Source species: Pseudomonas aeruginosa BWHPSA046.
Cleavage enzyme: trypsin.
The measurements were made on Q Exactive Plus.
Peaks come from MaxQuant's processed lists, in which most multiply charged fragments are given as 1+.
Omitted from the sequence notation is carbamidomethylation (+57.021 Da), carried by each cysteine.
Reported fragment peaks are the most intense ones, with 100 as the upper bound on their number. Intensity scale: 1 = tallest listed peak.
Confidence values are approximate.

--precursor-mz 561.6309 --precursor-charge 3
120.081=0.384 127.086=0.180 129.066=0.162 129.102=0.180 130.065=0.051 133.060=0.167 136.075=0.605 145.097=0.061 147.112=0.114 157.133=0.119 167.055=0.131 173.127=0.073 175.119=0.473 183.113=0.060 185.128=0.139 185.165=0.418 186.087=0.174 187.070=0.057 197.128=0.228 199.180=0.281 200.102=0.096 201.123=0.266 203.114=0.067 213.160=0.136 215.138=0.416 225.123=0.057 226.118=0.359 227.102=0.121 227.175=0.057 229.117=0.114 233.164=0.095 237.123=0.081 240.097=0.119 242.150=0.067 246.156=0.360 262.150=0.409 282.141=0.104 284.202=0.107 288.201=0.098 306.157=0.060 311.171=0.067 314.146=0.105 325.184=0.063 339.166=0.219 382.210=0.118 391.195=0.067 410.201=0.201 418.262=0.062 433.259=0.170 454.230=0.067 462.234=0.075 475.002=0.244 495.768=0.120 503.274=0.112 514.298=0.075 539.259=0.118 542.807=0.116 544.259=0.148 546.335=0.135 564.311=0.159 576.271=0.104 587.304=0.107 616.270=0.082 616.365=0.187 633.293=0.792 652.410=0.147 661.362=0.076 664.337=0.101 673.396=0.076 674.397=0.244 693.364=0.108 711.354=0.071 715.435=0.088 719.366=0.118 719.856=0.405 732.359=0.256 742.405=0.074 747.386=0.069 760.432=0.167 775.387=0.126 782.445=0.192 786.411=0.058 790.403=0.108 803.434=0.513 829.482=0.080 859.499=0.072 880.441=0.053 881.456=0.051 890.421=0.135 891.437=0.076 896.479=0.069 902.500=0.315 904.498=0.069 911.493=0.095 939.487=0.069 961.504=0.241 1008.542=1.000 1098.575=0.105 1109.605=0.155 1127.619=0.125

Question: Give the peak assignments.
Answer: 175.119: y1, 186.087: internal GGA, 215.138: a2, 225.123: b2-H2O, 262.150: y2, 282.141: b3-H2O, 314.146: internal GGAQ, 325.184: internal PQV, 339.166: b4-H2O, 410.201: b5-H2O, 433.259: y3, 454.230: internal PQVE, 546.335: y4, 564.311: y9++, 674.397: y5, 786.411: y6-NH3, 803.434: y6, 880.441: b9, 902.500: y7, 1109.605: y9-H2O, 1127.619: y9

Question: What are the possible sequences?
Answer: EIGGAQPQVEQLK[+43.0058]SR, fairly confident

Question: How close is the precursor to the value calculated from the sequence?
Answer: Taking 561.6322 as the calculated m/z, the error equals -2.3 ppm.